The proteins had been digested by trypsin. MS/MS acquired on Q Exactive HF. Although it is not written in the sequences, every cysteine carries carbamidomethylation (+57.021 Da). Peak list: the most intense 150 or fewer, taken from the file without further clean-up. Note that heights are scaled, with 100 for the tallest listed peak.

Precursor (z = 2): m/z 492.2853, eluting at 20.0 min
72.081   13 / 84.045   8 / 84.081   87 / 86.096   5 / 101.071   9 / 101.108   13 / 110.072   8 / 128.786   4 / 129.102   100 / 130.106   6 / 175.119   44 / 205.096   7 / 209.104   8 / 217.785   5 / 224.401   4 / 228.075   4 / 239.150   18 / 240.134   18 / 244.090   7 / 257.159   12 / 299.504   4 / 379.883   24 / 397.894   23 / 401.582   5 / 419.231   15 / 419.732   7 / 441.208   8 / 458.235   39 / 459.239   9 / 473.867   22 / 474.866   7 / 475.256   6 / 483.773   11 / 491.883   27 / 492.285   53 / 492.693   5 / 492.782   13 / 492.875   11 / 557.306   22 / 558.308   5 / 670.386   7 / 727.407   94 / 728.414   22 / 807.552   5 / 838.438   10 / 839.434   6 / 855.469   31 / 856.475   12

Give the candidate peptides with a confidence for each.
#1 KQGIVPADR [almost certain]

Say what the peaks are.
175.12 = y1+, 458.24 = y4+, 557.31 = y5+, 670.39 = y6+, 727.41 = y7+, 855.47 = y8+, 257.16 = b2+, 441.21 = y4-NH3+, 838.44 = y8-NH3+, 419.23 = y8-H2O++, 239.15 = b2-H2O+, 240.13 = b2-NH3+, 101.11 = a1+, 483.77 = precursor-NH3++, 492.29 = precursor++, 72.08 = imm(V), 84.05 = imm(Q-NH3), 84.08 = imm(K-NH3), 86.10 = imm(L/I), 101.07 = imm(Q), 419.73 = y8-H2O++ M+1, 459.24 = y4+ M+1, 492.78 = precursor++ M+1, 558.31 = y5+ M+1, 728.41 = y7+ M+1, 839.43 = y8-NH3+ M+1, 856.48 = y8+ M+1

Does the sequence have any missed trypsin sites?
Yes, 1: after K1.

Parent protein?
Oligoendopeptidase F (BATR1942_14395, A0ABN3ZHZ2), residues 468 to 476.